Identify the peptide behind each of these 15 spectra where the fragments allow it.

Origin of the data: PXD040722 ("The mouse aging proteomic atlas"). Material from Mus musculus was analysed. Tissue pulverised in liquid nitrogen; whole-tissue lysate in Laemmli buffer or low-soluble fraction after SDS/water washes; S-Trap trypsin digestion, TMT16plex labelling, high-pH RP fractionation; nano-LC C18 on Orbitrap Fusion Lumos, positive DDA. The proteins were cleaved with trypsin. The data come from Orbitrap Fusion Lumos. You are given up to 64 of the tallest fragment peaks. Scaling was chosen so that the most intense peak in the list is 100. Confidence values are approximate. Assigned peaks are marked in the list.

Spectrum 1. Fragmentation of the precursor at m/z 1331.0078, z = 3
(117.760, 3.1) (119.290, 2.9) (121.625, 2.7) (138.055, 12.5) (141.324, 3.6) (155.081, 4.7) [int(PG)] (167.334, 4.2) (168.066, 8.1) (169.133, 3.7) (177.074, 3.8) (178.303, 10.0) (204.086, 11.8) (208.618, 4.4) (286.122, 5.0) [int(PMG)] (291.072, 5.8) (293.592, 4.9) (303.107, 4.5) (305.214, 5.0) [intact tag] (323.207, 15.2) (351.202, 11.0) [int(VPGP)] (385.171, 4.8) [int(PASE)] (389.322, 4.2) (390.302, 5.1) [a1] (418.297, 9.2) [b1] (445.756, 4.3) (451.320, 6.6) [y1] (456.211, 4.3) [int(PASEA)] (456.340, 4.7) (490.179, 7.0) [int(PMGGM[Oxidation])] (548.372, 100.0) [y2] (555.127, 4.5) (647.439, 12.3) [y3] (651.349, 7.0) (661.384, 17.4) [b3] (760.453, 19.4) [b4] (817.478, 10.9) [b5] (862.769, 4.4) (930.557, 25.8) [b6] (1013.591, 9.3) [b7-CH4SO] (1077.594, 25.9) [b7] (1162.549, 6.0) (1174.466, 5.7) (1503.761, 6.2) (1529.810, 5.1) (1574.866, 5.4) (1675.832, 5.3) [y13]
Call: [TMTpro]-IQDVGLM[Oxidation]PMGGM[Oxidation]VPGPVSAAAPASEAAEEEDVPK[TMTpro]
Confidence: weak
Competing matches: [TMTpro]-IQDVGLM[Oxidation]PM[Oxidation]GGMVPGPVSAAAPASEAAEEEDVPK[TMTpro] (very weak)
Too few site-determining ions to place the modification firmly.
Observed mass: 3990.002 Da

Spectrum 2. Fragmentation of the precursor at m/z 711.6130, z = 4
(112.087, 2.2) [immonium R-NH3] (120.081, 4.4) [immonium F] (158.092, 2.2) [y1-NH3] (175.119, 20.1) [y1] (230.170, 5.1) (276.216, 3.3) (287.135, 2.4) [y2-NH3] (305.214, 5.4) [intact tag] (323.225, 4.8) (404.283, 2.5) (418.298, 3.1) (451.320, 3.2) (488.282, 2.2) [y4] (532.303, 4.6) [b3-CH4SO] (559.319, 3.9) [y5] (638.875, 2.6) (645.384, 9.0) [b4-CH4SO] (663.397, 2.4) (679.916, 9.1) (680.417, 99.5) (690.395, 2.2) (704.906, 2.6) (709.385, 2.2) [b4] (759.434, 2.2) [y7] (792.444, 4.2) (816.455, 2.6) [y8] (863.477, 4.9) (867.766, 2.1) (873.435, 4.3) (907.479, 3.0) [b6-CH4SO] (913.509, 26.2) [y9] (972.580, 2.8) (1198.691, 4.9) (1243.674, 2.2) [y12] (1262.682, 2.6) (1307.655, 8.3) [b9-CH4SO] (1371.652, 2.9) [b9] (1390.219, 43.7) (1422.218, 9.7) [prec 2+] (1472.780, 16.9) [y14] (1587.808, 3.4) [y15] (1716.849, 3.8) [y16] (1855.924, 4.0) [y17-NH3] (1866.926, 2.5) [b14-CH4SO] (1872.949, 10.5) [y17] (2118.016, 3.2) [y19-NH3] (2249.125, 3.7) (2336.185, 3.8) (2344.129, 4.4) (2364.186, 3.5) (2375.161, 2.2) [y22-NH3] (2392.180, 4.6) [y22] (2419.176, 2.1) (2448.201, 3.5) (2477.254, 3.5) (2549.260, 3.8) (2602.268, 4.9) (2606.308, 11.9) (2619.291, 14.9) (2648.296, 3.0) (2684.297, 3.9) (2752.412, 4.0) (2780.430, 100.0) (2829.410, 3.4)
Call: [TMTpro]-M[Oxidation]GSIFDREDQTSSRPGSLAALER
Confidence: very strong
PTMs: a TMTpro tag on the N-terminus and oxidation on M1
Chemical formula: C112[13C]7H196N34[15N]2O42S
Explained intensity: 30%
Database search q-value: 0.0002
Observed mass: 2842.423 Da

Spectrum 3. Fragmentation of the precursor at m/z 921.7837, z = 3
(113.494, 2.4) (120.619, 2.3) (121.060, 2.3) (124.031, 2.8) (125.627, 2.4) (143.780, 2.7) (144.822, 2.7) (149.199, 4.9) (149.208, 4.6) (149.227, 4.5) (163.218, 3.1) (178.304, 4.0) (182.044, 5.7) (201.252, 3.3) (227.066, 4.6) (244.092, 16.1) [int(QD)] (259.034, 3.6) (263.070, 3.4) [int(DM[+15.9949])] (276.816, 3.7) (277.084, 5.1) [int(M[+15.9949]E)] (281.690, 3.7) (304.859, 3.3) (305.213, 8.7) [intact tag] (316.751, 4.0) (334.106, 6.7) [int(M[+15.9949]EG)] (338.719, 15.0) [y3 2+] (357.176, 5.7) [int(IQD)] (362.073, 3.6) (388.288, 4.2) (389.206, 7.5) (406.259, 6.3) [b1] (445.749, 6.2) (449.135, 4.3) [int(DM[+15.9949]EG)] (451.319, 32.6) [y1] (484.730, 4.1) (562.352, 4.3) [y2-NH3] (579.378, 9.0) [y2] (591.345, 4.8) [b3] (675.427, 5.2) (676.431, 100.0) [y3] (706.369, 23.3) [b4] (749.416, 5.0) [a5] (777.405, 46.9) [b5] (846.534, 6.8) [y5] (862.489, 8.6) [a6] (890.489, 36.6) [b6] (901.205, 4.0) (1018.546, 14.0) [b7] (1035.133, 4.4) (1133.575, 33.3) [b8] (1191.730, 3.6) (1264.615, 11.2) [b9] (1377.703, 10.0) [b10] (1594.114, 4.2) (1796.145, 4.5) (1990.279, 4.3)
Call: [+304.2071]-TANDAIQDMLC[+45.9877]DM[+15.9949]EGLPQK[+304.2071]
Confidence: strong
Observed mass: 2762.329 Da

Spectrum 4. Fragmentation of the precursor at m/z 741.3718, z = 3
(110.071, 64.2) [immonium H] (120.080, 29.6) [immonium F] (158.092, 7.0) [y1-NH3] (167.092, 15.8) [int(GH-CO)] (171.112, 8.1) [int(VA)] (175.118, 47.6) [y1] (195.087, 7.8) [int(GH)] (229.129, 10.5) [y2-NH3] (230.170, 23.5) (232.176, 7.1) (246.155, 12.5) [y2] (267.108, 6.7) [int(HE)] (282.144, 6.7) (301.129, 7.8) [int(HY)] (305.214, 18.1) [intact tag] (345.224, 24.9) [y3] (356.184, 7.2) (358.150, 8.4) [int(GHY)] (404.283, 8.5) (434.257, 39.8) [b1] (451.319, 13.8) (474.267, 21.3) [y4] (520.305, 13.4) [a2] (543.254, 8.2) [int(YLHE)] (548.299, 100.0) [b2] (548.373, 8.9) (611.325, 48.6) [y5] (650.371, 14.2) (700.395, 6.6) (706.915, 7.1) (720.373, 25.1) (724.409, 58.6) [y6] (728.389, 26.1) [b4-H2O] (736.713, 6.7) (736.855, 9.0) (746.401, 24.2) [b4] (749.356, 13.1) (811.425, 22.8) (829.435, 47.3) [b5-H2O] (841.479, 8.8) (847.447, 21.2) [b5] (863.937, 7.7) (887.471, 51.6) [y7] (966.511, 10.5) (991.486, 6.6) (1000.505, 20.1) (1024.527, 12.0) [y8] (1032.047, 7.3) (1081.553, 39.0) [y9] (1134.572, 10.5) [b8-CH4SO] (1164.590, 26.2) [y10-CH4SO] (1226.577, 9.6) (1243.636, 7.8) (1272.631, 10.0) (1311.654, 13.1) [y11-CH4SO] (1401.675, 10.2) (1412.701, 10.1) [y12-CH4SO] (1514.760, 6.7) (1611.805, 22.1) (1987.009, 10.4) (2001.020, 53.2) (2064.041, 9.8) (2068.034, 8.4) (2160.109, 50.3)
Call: [TMTpro]-ENPTTFM[Oxidation]GHYLHEVAR
Confidence: very strong
PTMs: a TMTpro tag on the N-terminus and oxidation on M7
Chemical formula: C92[13C]7H149N25[15N]2O29S
Explained intensity: 66%
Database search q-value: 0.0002
Observed mass: 2221.094 Da

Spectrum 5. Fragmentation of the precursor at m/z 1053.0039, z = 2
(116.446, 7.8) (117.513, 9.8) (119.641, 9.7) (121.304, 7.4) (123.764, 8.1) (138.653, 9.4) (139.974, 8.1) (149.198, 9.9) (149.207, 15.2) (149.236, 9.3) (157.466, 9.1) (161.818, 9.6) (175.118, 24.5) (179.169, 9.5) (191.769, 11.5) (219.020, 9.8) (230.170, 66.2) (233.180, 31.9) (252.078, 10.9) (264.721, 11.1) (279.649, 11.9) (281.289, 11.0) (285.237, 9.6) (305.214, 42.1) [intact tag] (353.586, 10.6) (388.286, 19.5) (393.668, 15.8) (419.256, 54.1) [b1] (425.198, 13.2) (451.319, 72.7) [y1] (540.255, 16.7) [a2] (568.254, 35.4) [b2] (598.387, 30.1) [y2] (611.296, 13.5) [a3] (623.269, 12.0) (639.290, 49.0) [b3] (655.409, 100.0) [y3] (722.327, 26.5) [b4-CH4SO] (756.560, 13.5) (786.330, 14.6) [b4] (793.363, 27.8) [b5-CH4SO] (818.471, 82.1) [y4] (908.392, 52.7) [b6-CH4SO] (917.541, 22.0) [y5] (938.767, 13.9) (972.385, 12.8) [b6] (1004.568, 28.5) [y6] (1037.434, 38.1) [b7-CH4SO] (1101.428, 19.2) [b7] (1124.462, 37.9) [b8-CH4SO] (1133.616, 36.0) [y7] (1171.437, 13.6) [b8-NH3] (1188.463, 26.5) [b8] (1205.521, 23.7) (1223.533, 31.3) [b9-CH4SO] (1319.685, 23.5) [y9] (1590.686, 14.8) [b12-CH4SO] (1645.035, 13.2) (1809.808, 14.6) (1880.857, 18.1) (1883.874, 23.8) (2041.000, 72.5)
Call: [+304.2071]-NC[+45.9877]AM[+15.9949]ADESVYGFK[+304.2071]
Confidence: strong
Observed mass: 2103.993 Da

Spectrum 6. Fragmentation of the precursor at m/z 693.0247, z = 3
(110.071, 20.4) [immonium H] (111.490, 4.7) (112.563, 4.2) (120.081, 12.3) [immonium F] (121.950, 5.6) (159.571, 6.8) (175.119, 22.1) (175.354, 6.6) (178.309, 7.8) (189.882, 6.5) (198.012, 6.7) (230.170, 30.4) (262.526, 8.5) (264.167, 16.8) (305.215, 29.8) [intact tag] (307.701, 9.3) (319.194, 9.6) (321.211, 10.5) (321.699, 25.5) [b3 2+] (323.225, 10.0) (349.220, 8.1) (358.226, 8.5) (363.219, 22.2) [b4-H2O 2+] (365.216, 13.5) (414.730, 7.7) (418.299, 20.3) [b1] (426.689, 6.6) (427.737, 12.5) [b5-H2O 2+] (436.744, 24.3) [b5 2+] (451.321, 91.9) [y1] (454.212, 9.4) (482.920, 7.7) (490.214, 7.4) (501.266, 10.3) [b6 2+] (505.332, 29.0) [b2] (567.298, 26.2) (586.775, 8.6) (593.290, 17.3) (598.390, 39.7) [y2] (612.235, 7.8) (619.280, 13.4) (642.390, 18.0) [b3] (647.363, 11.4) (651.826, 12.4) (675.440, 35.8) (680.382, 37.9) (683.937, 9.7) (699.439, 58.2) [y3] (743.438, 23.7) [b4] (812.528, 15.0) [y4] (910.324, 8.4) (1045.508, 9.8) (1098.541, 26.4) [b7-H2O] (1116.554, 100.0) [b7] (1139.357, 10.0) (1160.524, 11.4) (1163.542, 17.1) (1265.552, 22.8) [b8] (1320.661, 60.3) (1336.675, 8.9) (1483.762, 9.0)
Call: [+304.2071]-ISHTEEDC[+45.9877]LTFK[+304.2071]
Confidence: strong
Observed mass: 2076.052 Da

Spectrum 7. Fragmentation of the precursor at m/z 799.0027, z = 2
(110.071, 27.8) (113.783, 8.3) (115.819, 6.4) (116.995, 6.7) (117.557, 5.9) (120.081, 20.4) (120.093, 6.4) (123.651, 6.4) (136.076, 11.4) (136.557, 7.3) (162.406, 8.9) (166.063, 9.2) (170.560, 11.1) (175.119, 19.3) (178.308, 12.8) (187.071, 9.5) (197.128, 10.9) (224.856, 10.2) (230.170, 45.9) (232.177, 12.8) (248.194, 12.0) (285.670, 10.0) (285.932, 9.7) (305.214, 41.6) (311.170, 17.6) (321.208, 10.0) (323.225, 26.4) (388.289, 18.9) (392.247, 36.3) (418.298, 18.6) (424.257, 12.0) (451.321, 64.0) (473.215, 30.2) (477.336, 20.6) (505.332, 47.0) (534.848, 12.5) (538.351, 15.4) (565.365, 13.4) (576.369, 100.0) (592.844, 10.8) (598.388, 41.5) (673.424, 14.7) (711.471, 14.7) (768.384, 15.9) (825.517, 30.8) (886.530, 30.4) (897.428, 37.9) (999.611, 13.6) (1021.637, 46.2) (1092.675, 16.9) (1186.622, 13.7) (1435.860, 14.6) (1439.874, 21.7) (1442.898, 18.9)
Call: not identified
Observed mass: 1595.991 Da

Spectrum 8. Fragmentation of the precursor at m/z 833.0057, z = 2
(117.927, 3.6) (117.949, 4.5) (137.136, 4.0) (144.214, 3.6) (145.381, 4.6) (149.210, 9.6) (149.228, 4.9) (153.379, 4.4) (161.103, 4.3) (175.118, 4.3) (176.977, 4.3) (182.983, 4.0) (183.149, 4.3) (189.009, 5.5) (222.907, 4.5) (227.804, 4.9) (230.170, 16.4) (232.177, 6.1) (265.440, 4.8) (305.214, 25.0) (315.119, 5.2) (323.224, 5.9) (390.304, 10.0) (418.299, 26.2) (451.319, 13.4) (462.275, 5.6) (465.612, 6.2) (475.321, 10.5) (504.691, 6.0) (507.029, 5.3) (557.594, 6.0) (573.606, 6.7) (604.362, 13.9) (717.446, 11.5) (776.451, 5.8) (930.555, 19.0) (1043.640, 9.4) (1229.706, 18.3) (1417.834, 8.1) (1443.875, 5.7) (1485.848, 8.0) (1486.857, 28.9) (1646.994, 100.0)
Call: unassigned
Observed mass: 1663.997 Da

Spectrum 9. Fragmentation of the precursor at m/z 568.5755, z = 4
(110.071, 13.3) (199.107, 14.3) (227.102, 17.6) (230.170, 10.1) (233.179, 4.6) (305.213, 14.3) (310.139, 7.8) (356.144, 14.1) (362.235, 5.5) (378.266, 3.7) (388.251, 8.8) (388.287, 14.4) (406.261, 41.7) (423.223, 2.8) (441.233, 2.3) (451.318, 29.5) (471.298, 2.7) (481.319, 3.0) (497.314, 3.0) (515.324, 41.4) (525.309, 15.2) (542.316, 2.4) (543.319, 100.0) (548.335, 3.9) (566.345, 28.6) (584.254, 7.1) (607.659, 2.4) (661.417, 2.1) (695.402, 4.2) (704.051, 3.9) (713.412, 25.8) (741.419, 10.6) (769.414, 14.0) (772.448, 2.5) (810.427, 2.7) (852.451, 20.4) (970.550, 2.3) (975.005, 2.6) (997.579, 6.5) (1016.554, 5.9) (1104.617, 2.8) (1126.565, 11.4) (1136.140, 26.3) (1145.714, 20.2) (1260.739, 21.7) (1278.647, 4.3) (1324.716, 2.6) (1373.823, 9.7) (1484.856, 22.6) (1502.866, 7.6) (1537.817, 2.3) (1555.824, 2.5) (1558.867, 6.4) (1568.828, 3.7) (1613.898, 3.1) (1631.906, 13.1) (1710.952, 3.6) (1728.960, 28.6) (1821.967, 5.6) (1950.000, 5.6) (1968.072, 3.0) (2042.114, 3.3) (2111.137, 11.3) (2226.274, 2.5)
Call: unknown
Observed mass: 2270.273 Da

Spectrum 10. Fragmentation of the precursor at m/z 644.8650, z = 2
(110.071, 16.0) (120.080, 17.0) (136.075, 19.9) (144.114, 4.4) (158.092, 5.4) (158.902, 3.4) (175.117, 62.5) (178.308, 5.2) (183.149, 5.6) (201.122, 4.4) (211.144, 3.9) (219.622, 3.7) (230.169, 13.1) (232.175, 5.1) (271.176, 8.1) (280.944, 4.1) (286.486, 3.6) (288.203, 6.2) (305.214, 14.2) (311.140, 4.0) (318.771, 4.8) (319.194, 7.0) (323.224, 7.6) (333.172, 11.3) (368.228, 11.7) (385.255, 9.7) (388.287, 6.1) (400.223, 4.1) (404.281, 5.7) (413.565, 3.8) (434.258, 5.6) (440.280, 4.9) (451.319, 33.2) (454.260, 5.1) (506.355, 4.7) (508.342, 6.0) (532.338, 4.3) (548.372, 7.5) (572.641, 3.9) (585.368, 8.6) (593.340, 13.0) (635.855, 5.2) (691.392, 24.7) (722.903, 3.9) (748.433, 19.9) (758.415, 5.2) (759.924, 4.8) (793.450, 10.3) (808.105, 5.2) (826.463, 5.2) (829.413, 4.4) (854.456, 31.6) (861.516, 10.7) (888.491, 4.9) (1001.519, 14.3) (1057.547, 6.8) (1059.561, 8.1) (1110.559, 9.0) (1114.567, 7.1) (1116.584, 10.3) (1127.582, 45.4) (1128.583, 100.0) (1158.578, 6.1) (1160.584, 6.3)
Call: none found
Observed mass: 1287.715 Da

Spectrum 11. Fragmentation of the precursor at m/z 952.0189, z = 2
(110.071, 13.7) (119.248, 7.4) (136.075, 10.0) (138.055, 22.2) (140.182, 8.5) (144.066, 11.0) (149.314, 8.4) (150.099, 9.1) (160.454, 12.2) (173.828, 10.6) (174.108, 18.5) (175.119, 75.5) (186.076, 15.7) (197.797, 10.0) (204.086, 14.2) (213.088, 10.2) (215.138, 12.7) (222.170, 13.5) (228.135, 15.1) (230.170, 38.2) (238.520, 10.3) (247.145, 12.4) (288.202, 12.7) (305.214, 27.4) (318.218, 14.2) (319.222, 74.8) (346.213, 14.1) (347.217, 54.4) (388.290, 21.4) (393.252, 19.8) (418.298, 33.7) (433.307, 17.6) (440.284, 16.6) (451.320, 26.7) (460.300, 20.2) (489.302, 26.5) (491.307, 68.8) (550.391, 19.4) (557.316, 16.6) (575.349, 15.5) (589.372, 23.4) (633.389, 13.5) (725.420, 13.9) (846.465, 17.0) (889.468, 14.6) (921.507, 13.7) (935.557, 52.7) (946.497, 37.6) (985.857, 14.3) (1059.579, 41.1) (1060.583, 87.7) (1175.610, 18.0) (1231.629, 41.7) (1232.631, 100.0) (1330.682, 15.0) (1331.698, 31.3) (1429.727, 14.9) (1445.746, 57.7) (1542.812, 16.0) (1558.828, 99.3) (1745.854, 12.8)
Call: not identified
Observed mass: 1902.023 Da

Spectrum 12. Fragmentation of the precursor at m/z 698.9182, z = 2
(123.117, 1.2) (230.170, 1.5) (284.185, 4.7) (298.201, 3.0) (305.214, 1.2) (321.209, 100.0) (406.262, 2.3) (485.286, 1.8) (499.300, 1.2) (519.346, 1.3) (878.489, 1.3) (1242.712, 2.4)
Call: none found
Observed mass: 1395.822 Da

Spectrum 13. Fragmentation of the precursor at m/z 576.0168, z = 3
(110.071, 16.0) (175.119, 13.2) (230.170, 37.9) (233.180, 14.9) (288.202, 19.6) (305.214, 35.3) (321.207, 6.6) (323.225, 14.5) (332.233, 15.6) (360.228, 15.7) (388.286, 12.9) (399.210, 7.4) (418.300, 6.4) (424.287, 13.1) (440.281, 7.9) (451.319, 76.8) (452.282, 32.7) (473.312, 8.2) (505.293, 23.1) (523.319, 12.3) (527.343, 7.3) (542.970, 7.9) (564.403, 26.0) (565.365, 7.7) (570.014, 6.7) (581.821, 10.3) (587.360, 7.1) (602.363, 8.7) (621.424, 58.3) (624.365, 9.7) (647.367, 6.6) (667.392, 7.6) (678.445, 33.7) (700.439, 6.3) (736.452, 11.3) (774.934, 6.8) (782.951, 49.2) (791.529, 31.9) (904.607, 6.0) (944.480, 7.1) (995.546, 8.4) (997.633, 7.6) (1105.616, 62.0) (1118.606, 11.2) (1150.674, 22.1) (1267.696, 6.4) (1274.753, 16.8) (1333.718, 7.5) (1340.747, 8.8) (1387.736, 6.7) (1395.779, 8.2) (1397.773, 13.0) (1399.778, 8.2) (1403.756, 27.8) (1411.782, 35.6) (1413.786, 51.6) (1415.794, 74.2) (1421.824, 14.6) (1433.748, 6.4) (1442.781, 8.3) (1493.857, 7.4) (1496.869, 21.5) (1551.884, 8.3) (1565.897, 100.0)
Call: unassigned
Observed mass: 1725.029 Da

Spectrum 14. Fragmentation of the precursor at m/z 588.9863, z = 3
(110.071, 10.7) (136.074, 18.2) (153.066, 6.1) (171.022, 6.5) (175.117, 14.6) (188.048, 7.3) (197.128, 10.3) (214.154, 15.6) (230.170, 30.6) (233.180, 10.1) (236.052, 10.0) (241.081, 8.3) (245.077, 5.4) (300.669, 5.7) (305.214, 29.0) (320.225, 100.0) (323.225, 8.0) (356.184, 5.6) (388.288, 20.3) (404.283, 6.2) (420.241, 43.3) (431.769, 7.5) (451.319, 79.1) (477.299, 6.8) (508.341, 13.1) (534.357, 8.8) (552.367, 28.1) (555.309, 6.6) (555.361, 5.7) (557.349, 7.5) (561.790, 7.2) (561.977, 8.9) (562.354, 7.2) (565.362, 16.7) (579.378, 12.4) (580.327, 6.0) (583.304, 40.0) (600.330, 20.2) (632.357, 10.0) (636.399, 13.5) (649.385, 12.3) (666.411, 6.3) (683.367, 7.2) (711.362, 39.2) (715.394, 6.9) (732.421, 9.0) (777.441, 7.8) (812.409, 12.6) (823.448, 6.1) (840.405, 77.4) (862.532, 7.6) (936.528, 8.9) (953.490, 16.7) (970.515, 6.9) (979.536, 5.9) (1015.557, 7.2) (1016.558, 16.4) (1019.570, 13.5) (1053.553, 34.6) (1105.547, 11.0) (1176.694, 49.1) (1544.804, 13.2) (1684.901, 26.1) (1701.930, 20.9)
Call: no confident match
Observed mass: 1763.937 Da

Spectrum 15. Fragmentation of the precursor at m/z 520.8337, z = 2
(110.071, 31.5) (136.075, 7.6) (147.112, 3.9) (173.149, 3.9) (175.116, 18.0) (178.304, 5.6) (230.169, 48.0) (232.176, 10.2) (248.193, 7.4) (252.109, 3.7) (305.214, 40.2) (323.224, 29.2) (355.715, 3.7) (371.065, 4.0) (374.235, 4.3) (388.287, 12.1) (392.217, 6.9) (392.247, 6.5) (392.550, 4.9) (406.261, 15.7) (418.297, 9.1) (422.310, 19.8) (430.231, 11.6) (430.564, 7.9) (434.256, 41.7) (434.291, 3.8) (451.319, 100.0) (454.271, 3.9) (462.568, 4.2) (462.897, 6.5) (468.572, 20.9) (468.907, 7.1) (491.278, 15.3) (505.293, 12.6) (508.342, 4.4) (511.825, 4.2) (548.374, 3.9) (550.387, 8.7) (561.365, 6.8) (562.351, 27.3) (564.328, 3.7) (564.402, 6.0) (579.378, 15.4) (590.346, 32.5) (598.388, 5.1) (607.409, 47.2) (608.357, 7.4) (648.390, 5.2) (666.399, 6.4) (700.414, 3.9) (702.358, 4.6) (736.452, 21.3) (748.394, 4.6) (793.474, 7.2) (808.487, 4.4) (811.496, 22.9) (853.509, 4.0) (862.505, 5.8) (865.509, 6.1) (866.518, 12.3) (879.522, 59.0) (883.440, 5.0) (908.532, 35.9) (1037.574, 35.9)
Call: no reliable match
Observed mass: 1039.653 Da